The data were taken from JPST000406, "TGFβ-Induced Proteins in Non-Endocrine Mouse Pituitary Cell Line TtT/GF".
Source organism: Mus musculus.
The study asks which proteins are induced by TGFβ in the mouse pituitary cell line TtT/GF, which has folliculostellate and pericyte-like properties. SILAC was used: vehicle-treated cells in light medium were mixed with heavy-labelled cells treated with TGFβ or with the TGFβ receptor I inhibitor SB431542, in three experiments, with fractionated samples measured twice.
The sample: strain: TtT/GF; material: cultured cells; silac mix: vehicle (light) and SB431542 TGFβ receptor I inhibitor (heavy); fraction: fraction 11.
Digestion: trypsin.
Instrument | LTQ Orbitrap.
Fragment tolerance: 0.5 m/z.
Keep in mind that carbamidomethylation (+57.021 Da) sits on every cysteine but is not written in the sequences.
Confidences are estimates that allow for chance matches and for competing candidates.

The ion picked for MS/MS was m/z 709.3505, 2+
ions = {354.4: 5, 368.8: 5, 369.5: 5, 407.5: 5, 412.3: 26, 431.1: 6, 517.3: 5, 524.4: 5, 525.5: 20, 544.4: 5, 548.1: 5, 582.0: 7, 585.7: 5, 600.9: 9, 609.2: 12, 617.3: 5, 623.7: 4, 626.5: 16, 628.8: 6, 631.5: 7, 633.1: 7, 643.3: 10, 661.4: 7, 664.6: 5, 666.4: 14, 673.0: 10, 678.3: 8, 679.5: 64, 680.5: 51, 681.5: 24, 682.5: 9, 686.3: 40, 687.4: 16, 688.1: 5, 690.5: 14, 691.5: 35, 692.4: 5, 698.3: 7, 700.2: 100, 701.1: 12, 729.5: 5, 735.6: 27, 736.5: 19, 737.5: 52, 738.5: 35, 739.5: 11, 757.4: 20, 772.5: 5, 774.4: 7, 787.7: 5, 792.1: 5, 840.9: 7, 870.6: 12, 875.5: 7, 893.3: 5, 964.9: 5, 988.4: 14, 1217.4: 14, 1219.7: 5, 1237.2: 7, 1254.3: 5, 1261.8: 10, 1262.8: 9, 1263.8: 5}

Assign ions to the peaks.
412.3	y3
525.5	y4
626.5	y5
643.3	b6-H2O
661.4	b6
700.2	prec-H2O++
757.4	y6
774.4	b7-H2O
870.6	y7
875.5	b8-H2O
893.3	b8
1217.4	y10
1219.7	b11-H2O

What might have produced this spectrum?
TVTDMLMTICAR[+6.0201] [confident, 99%]

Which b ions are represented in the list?
b6 and b8.

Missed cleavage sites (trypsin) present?
Zero missed sites.

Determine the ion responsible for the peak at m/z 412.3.
The ion y3 gives the peak at m/z 412.3; it corresponds to the last 3 residues (CAR), charge 1+.